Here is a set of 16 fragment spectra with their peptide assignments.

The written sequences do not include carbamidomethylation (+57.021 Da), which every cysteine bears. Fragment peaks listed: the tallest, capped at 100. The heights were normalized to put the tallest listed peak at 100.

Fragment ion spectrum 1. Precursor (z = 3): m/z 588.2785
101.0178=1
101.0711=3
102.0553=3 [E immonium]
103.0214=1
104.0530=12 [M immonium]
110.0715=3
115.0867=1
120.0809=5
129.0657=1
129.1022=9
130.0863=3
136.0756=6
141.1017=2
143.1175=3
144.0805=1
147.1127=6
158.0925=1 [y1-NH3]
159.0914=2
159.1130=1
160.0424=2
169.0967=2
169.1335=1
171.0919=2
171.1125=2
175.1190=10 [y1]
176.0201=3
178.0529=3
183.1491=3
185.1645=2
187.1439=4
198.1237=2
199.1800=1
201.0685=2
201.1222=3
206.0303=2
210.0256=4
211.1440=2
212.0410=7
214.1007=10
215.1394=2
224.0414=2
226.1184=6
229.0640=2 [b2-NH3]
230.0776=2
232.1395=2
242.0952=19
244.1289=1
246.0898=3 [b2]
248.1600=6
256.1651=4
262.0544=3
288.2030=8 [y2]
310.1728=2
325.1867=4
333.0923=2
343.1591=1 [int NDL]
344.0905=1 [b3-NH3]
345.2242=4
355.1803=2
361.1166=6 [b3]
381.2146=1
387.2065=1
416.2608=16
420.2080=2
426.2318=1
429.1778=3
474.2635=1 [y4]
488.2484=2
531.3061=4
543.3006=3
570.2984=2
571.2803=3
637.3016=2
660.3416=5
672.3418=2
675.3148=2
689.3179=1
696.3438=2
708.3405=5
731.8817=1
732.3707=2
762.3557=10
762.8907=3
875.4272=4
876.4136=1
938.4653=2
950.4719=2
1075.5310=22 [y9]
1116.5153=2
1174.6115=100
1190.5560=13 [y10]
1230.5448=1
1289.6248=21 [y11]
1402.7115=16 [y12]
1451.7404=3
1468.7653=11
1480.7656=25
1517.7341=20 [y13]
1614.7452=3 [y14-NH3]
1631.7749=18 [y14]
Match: MNDLVDGCRVEGEIR (99%)
Share of listed intensity explained: 29%

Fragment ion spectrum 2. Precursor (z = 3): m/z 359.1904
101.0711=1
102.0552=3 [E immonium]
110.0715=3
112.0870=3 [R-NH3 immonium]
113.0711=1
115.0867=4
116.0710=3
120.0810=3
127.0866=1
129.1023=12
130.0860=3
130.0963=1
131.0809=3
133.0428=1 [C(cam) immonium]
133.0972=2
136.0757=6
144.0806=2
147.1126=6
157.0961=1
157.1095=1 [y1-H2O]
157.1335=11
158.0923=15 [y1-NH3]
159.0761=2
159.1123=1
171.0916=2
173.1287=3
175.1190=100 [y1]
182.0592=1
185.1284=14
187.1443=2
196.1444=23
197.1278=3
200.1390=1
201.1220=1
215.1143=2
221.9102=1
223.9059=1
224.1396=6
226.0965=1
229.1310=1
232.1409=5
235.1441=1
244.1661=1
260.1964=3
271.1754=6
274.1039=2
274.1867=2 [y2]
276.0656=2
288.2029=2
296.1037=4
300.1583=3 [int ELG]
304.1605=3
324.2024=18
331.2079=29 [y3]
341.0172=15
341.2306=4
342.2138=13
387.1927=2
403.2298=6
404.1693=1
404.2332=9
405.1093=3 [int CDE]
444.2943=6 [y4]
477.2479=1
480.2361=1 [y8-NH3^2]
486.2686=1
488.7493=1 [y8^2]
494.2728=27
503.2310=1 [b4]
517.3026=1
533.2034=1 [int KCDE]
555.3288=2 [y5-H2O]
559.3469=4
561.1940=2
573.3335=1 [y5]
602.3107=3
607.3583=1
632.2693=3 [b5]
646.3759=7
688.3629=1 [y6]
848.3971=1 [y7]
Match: VKCDELGVR (99%)
Share of listed intensity explained: 39%

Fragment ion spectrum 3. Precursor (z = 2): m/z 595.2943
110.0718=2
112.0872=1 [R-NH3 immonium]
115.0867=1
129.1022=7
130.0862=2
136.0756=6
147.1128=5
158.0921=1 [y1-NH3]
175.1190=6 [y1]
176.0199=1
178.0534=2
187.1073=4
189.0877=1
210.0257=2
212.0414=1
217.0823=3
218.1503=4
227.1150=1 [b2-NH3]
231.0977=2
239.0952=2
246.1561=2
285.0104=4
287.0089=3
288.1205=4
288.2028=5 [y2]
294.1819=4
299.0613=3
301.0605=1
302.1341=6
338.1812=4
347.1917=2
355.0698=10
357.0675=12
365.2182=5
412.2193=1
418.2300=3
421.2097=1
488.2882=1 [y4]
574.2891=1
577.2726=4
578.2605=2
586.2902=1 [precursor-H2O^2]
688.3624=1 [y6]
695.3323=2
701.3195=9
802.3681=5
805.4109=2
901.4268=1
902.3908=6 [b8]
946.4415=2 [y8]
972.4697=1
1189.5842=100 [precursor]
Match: SREEAEAELR (90%)
Share of listed intensity explained: 48%

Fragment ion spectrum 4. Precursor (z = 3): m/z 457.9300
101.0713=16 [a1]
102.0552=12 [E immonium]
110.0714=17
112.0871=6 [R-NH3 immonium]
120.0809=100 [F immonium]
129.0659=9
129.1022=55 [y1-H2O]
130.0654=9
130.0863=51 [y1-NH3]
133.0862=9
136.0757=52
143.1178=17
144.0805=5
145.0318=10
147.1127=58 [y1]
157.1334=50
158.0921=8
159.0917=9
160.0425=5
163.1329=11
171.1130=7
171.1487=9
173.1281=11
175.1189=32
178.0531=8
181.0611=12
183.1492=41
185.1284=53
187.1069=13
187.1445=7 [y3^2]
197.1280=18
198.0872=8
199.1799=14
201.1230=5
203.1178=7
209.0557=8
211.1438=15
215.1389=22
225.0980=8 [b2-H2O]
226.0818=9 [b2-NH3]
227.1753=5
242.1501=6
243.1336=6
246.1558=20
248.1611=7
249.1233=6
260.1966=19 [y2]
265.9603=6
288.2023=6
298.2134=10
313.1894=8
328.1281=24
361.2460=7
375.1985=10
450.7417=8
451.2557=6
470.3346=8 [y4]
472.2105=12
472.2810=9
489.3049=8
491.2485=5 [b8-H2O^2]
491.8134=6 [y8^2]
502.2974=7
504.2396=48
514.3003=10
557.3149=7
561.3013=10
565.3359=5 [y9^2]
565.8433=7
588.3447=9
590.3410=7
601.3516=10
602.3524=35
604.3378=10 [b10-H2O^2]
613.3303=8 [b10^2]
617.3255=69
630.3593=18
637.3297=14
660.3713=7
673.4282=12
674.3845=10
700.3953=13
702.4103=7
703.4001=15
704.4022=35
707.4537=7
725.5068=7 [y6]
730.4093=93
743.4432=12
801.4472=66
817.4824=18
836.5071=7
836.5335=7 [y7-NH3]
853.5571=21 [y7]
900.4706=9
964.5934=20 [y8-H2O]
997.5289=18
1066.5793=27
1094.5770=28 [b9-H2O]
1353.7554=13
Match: QNFEQVRPLLK (99%)
Share of listed intensity explained: 27%

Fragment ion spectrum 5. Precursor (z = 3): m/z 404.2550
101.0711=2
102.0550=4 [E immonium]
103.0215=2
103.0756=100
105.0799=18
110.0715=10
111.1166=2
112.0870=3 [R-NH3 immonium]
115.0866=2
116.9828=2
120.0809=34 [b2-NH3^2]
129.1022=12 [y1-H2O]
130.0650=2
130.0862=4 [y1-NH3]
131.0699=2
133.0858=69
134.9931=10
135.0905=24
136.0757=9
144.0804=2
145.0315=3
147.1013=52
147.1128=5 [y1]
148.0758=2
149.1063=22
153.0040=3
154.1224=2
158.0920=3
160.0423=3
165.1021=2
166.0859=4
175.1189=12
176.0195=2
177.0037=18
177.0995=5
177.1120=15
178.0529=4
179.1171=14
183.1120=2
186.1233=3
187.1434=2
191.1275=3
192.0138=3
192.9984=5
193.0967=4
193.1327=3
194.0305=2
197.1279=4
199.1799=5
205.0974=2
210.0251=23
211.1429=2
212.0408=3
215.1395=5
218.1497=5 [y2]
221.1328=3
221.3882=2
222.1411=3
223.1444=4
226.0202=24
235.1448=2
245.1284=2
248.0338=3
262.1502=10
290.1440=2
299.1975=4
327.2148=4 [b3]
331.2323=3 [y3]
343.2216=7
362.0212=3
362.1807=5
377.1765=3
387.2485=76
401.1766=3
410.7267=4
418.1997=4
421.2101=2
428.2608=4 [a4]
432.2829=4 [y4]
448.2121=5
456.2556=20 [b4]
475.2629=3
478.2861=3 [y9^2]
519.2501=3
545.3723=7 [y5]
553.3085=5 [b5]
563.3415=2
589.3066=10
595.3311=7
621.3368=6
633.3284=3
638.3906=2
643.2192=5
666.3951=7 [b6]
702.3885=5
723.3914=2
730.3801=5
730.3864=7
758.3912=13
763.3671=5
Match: RVAEPLITLAK (90%)
Share of listed intensity explained: 14%

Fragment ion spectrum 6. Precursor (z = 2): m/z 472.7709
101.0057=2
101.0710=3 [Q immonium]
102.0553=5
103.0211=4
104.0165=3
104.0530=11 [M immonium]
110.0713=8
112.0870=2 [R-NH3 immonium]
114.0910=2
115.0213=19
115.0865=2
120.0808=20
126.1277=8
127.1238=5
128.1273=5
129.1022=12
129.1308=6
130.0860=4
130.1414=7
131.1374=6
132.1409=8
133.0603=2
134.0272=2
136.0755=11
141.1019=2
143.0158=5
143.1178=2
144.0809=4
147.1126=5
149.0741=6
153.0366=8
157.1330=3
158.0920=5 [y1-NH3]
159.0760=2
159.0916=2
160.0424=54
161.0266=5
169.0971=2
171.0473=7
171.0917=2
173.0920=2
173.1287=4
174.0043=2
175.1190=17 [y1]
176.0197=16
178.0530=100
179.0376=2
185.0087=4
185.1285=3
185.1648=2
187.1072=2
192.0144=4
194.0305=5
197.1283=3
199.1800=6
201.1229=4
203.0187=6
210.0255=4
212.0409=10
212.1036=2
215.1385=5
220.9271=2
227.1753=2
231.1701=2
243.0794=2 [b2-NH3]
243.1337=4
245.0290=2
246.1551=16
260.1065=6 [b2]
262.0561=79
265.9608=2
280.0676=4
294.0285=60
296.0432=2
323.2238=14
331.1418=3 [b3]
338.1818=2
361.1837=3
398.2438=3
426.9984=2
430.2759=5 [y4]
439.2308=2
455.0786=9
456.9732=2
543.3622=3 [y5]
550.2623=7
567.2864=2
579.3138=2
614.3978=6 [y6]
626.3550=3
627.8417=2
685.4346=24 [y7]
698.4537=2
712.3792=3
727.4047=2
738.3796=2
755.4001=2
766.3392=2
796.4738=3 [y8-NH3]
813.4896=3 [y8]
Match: MQAALAALR (90%)
Share of listed intensity explained: 12%

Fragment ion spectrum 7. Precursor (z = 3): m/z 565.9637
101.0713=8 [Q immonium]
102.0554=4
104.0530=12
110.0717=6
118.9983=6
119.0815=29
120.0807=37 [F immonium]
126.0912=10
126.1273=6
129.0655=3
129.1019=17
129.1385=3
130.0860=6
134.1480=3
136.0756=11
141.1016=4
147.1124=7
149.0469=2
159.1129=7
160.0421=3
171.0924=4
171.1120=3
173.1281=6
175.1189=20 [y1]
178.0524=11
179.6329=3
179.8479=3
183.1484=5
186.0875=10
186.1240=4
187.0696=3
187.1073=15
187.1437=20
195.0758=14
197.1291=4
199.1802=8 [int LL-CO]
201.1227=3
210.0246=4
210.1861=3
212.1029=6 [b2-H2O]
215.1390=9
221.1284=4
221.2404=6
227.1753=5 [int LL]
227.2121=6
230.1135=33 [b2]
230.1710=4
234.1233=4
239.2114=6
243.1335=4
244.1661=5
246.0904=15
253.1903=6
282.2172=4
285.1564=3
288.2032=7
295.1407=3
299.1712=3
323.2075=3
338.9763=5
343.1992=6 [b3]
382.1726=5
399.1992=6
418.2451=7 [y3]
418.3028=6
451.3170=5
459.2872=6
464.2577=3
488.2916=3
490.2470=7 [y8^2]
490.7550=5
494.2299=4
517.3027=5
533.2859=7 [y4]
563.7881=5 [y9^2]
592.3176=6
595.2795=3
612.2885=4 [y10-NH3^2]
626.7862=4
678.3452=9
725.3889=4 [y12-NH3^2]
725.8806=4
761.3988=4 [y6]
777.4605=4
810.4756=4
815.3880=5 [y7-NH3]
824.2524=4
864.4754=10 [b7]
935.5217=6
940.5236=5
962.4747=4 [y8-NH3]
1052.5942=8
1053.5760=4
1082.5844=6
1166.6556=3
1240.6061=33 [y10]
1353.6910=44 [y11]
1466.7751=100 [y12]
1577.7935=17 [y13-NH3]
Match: TQLLNFFALDDSRR (99%)
Share of listed intensity explained: 44%

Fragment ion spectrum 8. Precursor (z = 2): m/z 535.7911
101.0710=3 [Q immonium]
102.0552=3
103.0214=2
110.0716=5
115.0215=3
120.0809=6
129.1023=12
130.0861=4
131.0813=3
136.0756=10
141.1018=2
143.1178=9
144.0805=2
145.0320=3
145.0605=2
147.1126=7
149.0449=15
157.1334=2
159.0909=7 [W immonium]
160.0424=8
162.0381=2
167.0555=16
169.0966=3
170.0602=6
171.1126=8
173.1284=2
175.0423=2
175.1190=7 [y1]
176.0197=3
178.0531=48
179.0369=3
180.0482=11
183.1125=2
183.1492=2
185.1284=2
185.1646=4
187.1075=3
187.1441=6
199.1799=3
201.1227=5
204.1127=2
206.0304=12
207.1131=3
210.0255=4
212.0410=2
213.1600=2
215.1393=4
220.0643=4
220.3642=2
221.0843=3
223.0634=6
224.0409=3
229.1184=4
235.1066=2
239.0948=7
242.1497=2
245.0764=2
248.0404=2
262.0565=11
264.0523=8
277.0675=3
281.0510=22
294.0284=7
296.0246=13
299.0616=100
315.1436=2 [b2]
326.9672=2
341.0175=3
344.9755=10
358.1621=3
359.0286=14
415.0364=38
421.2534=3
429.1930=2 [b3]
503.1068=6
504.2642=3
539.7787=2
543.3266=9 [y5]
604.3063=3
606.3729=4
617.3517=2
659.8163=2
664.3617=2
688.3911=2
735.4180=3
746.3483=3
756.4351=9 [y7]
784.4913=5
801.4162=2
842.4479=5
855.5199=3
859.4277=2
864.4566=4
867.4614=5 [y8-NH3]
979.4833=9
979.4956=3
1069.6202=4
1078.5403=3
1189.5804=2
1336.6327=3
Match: WQNVPSALR (85%)
Share of listed intensity explained: 7%

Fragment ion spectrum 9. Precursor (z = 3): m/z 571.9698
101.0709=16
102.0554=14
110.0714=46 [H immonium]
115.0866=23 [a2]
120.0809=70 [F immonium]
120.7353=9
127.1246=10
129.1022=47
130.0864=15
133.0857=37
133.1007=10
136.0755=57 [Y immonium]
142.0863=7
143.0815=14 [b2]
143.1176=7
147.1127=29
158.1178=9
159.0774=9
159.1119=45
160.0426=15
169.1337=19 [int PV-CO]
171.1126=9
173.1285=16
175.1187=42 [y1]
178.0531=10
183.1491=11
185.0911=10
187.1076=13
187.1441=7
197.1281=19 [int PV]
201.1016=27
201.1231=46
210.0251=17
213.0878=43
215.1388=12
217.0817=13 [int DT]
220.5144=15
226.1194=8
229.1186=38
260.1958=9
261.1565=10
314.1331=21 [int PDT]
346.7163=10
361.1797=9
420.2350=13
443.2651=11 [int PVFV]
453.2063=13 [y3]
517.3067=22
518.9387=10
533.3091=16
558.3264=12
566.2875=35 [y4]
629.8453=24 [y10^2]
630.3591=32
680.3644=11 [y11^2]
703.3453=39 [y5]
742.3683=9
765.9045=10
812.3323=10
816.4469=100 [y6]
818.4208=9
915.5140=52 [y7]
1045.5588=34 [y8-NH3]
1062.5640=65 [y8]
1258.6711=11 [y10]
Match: AAPDTPVFVLHLYDR (99%)
Share of listed intensity explained: 49%

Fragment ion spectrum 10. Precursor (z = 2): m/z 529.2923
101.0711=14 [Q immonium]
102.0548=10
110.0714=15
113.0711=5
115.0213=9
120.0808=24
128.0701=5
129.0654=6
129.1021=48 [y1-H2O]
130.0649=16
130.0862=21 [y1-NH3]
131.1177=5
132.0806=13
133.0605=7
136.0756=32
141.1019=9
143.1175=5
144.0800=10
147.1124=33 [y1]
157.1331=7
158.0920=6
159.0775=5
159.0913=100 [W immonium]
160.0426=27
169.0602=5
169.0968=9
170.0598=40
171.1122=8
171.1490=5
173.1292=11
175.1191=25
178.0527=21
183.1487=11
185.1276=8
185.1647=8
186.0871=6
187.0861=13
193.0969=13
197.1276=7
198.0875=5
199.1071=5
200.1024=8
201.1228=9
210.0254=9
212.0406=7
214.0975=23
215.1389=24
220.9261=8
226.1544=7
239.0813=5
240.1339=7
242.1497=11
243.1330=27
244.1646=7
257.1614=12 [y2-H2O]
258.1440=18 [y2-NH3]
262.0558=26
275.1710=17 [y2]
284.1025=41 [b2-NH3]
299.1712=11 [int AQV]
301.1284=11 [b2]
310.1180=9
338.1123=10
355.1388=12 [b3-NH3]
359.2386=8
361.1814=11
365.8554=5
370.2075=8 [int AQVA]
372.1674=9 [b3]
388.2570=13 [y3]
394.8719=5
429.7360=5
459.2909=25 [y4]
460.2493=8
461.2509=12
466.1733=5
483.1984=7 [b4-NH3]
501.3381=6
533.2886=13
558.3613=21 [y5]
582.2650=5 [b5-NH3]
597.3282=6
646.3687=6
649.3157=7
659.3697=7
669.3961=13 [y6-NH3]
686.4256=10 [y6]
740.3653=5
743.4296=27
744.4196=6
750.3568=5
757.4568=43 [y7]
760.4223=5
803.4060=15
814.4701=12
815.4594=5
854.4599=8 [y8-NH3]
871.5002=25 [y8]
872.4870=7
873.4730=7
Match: WNAQVALQK (99%)
Share of listed intensity explained: 39%

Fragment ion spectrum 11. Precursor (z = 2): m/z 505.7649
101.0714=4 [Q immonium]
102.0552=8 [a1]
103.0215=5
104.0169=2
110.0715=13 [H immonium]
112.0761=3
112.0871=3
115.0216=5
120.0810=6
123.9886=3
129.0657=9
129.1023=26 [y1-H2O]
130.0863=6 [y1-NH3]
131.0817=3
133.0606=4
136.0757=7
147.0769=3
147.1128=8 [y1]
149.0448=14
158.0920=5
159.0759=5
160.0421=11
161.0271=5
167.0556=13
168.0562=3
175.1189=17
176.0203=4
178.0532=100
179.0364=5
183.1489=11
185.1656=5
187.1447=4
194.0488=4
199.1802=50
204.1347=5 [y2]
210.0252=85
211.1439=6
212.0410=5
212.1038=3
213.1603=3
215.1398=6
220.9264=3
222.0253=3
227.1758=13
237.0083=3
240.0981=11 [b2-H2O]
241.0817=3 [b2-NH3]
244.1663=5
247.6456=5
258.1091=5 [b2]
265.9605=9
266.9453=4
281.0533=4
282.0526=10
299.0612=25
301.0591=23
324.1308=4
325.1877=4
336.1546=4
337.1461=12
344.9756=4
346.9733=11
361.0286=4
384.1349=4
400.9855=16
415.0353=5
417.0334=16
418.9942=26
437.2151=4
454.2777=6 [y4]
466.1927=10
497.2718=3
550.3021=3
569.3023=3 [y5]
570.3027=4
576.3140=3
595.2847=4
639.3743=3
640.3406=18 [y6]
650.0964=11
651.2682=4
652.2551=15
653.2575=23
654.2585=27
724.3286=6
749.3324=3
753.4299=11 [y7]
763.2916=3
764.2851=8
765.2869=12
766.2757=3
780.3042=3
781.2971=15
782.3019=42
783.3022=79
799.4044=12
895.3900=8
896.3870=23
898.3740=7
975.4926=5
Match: EQIADHLGK (90%)
Share of listed intensity explained: 12%

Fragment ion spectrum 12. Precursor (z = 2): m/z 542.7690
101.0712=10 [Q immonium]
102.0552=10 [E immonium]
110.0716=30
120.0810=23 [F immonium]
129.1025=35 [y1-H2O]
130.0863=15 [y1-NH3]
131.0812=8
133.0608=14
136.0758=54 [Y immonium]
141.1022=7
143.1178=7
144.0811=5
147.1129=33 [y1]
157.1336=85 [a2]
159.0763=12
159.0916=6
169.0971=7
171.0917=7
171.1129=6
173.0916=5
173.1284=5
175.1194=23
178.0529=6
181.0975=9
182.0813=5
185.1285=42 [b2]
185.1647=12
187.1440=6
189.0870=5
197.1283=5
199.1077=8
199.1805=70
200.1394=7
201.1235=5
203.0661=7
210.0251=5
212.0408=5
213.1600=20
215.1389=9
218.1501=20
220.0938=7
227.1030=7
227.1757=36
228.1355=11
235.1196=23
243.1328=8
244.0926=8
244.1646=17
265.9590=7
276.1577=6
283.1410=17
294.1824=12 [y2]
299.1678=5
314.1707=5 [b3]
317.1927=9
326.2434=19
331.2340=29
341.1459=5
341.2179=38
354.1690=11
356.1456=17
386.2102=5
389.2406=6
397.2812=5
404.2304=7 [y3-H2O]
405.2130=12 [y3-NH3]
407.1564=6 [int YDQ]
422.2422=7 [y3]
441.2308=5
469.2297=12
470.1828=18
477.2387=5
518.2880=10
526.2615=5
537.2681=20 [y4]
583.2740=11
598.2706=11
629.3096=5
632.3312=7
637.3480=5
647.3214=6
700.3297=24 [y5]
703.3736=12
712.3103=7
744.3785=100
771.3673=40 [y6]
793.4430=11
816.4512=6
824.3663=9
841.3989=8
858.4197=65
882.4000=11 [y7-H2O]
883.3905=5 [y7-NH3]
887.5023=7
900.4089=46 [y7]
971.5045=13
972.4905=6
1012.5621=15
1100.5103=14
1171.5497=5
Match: ALEAYDQFK (99%)
Share of listed intensity explained: 33%

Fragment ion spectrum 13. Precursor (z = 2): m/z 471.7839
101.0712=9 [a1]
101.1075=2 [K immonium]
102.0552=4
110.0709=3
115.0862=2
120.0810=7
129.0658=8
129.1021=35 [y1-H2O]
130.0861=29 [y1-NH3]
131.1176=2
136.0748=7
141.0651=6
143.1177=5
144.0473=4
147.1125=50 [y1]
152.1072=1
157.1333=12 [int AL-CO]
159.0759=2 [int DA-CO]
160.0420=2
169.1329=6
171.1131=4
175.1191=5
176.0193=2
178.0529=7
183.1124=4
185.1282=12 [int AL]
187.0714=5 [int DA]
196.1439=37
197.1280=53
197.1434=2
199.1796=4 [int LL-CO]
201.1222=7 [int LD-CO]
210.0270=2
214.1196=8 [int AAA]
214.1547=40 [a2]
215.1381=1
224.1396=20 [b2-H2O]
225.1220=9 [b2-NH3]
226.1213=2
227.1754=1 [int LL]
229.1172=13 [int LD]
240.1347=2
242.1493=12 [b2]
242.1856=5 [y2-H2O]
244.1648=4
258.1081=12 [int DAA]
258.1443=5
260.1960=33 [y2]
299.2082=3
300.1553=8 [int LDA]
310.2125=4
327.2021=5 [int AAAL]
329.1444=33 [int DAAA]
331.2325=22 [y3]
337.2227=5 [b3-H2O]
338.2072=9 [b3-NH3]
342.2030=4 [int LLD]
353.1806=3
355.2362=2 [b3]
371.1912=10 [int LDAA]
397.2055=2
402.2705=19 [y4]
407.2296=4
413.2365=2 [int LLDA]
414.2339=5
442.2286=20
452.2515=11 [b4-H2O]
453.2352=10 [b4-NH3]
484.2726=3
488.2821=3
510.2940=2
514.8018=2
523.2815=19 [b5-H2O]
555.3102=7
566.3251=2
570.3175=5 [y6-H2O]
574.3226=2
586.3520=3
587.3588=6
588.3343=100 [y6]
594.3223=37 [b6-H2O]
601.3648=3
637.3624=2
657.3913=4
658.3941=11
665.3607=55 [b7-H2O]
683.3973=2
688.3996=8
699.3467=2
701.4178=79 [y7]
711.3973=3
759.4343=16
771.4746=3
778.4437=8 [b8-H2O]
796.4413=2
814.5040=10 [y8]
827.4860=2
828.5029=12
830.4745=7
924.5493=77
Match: QLLDAAALK (99%)
Share of listed intensity explained: 65%

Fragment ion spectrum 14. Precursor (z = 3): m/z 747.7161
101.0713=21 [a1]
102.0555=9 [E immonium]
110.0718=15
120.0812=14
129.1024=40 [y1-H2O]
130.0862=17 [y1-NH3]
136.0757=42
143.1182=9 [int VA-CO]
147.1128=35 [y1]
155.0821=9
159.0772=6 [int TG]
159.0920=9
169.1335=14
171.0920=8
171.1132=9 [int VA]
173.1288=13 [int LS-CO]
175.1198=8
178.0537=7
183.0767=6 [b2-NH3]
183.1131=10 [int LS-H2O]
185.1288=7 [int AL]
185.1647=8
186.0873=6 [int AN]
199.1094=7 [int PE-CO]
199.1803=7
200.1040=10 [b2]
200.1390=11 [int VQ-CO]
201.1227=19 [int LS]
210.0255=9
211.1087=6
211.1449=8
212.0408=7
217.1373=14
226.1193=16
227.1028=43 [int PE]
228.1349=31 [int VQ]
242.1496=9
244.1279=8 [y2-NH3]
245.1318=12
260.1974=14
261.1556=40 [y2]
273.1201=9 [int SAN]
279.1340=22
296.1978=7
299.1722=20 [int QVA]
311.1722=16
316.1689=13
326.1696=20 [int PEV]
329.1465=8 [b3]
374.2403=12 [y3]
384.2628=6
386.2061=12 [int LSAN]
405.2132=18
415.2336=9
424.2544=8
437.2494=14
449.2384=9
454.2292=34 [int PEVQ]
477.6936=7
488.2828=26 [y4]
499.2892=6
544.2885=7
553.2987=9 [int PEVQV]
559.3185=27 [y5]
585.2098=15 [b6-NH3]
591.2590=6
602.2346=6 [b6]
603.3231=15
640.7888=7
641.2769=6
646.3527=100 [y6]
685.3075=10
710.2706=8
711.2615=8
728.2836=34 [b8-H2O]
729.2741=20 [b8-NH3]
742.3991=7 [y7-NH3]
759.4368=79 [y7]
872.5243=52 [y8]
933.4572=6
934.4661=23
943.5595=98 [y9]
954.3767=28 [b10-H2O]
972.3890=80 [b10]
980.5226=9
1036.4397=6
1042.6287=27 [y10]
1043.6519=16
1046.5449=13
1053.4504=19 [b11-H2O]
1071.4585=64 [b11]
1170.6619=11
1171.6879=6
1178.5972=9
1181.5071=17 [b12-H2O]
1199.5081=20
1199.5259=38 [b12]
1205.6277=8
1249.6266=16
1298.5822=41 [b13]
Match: QAEGDTGSPEVQVALLSANINK (99%)
Share of listed intensity explained: 69%

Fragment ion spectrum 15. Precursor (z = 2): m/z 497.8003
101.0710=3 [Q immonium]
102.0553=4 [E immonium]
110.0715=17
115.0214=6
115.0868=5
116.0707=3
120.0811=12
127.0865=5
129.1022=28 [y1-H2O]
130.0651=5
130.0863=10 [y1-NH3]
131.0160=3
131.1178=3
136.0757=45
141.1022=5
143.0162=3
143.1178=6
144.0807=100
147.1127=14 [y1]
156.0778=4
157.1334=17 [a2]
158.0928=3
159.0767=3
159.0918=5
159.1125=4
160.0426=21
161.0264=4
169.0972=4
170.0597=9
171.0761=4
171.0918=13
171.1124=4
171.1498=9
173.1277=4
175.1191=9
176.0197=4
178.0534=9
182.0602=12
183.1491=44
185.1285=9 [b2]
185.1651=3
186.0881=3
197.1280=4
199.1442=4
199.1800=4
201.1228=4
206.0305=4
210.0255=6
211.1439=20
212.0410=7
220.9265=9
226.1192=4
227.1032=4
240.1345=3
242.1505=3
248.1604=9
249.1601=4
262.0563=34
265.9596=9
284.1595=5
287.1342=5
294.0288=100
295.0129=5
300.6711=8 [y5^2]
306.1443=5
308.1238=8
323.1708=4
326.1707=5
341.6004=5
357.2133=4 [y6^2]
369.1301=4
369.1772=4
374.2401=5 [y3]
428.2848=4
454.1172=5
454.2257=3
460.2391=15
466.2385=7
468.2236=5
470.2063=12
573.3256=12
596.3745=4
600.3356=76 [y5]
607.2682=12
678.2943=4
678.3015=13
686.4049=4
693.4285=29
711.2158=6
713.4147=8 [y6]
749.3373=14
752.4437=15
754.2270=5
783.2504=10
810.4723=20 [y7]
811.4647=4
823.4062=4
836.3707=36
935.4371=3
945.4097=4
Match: IAPLPEVQK (95%)
Share of listed intensity explained: 19%

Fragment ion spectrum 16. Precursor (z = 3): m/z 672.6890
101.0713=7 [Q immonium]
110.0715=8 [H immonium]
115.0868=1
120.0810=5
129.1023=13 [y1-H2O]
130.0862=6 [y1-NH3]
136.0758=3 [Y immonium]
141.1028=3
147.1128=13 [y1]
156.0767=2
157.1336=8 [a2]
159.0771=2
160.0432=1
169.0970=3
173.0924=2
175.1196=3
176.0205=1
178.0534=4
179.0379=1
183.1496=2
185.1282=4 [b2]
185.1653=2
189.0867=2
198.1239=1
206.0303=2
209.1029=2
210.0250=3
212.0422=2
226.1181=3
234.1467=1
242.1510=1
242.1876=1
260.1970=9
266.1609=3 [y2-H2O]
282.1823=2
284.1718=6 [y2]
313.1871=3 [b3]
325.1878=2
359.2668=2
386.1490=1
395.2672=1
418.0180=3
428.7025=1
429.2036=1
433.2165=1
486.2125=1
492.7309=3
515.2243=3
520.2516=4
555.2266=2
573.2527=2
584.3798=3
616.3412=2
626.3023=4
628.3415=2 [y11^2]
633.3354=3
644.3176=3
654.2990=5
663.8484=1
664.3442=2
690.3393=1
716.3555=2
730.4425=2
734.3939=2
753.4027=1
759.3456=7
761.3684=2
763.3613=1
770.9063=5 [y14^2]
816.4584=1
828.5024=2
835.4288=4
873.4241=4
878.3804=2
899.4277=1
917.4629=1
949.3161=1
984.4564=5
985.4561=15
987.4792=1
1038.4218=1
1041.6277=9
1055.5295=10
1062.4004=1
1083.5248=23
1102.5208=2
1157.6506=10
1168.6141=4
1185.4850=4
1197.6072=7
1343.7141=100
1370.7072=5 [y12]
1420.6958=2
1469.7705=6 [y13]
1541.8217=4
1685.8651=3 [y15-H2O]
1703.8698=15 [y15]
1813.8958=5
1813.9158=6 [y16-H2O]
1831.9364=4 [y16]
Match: ALQYAVDNDRSSVTLVHK (90%)
Share of listed intensity explained: 25%

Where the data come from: Enzyme: trypsin. Fragment peaks have been charge-reduced to 1+ wherever their charge could be determined.